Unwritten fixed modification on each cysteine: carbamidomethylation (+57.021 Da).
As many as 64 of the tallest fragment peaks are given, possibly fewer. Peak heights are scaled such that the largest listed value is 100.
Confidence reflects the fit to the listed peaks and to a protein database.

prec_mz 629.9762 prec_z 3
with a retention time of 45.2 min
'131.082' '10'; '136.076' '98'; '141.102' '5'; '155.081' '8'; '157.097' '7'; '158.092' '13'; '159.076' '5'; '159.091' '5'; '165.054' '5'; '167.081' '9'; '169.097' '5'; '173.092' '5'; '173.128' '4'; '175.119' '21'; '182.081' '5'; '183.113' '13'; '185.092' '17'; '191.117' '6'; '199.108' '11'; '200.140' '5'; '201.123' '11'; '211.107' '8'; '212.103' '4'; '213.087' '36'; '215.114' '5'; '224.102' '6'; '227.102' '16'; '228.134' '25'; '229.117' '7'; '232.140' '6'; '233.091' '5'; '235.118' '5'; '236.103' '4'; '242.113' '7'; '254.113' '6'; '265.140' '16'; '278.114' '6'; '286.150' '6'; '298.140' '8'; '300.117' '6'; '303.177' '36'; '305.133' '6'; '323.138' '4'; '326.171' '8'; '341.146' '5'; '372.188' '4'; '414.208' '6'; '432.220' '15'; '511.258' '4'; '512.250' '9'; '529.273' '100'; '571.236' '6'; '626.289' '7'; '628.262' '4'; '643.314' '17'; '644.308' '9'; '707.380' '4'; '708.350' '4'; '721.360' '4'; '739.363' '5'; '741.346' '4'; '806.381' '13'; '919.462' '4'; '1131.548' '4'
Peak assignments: 529.27 [y5] | 136.08 [Y immonium] | 303.18 [y3] | 213.09 [int. PD] | 175.12 [y1] | 643.31 [y6] | 185.09 [int. PS] | 265.14 [y5++] | 227.10 [int. PE] | 432.22 [y4] | 158.09 [y1-NH3] | 806.38 [y7] | 201.12 [a2] | 199.11 [int. PE-CO] | 512.25 [y5-NH3] | 167.08 [int. PS-H2O] | 298.14 [int. PEA] | 211.11 [b2-H2O] | 326.17 [int. PDI] | 155.08 [int. GP] | 229.12 [b2] | 626.29 [y6-NH3] | 242.11 [int. GPS] | 157.10 [int. PS-CO] | 300.12 [int. SPD] | 286.15 [y3-NH3] | 571.24 [int. PSSSPD] | 232.14 [y2] | 278.11 [int. YN] | 224.10 [int. GPS-H2O] | 414.21 [y4-H2O] | 215.11 [y2-NH3] | 341.15 [int. NPE] | 739.36 [b8-H2O] | 511.26 [y5-H2O] | 212.10 [int. NP] | 919.46 [y8] | 1131.55 [y10]
Interpretation: LN[Deamidated]IGPSSSPDIYNPEAGR
Confidence in the match: uncertain
Alternatives: LNIGPSSSPDIYNPEAGR picked at isotope +1 [outside chance]
The 1 Da shift has two readings: isotope or deamidation.
Precursor neutral mass: 1886.907 Da

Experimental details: Proteins were subjected to digestion with trypsin. Which fragmentation method? HCD.